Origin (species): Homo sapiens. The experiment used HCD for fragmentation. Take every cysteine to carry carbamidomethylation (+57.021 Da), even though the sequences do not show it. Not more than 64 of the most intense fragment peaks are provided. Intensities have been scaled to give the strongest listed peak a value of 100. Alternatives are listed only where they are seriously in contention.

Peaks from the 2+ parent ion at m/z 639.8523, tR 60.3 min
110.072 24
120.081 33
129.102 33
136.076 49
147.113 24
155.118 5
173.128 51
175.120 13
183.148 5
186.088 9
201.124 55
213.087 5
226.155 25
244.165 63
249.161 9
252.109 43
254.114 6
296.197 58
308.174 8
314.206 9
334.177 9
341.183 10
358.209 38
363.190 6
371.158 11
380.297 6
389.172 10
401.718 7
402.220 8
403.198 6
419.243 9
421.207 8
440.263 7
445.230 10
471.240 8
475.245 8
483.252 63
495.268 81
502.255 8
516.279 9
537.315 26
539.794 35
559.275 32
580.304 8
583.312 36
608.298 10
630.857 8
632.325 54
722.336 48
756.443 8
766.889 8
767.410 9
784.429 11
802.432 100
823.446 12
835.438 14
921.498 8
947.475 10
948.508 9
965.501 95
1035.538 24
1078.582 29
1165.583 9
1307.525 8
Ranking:
#1 LSIYGLHHNPK (confidence 99%)
Modifications: none
Elemental formula: C59H91N17O15
Calculated monoisotopic mass: 1277.6881 Da
Bonds covered: 9 of 10
Fragment annotation:
H immonium	110.07
y1-H2O	129.10
Y immonium	136.08
y1	147.11
a2	173.13
b2	201.12
y2-H2O	226.16
y2	244.17
int(HN)	252.11
b3-H2O	296.20
int(GLH)	308.17
b3	314.21
int(IYG)	334.18
y3-NH3	341.18
y3	358.21
y7(2+)	401.72
int(SIYG)	421.21
int(GLHH)	445.23
y8(2+)	483.25
y4	495.27
int(LHHN)	502.26
b5-H2O	516.28
y9(2+)	539.79
y10(2+)	583.31
y5	632.33
a7	756.44
b7	784.43
y7	802.43
b8	921.50
y8	965.50
b9	1035.54
y9	1078.58